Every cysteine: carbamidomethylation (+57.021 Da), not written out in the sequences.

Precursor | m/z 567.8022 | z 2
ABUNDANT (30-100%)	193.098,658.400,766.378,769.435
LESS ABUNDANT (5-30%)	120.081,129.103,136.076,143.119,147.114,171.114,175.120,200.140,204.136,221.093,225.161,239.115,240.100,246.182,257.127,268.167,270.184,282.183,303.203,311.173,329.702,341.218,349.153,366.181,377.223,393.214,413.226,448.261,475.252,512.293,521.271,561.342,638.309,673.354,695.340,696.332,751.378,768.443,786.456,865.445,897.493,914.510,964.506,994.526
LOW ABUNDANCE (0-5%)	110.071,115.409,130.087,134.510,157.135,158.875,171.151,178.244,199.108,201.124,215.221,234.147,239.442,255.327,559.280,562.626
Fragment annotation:
ion	m/z
y(1)-H2O	129.103
y(1)-NH3	130.087
Imm-Y	136.076
y(1)	147.114
a(2)	193.098
b(2)	221.093
y(2)	246.182
int(QQ)	257.127
int(PIA)	282.183
y(6) 2+	329.702
b(3)	349.153
y(3)	377.223
int(PIAM)	413.226
y(4)	448.261
int(PIAMV)	512.293
y(5)	561.342
y(6)	658.400
y(7)-NH3	769.435
y(7)	786.456
y(8)-NH3	897.493
y(8)	914.510
Leading candidate: GYQQPIAMVK
Confidence: 0.99
Mods: none
Monoisotopic mass: 1133.5903 Da
Intensity explained: 54%
Bonds covered: 8 of 9
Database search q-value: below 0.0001
Source protein: Sodium/potassium-transporting ATPase subunit beta-1 (nkb-1, Q93235)
Organism: Caenorhabditis elegans
Neutral mass: 1133.590 Da
Order not shown by the fragments: G1-Y2

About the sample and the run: Sample species: Caenorhabditis elegans. The study asks how two protective Pseudomonas isolates from the natural C. elegans microbiota change the host proteome. Wild-type worms were raised on peptone-free medium plates with lawns of P. lurida MYb11, P. fluorescens MYb115 or the control E. coli OP50, and were harvested as young adults, with four biological replicates per diet. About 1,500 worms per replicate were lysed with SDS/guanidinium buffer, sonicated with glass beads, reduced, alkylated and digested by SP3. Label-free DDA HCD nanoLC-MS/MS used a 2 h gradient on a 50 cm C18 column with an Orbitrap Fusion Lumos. Conditions of this sample: material: whole body; genotype: wild type; treatment: Pseudomonas lurida MYb11; time: 12 h post L4 (young adult); medium: peptone-free medium plates. Proteolysis was carried out with trypsin. The peptide ions were fragmented by HCD; the mass spectrometer was Orbitrap Fusion Lumos.